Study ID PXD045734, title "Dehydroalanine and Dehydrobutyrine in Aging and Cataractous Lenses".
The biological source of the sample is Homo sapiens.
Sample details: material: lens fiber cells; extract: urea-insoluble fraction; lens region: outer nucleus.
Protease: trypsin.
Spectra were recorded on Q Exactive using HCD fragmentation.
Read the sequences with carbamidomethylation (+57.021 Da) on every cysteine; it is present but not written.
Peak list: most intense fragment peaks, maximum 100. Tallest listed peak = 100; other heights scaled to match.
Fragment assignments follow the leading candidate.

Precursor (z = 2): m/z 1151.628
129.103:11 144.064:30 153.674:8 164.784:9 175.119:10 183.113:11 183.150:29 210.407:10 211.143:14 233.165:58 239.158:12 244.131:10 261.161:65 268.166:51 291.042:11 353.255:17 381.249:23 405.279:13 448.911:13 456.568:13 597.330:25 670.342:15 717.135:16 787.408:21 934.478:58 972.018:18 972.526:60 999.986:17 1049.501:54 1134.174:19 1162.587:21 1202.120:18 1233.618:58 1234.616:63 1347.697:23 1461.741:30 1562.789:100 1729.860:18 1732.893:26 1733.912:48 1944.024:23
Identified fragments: nothing assigned
Candidate sequences: no peptide assigned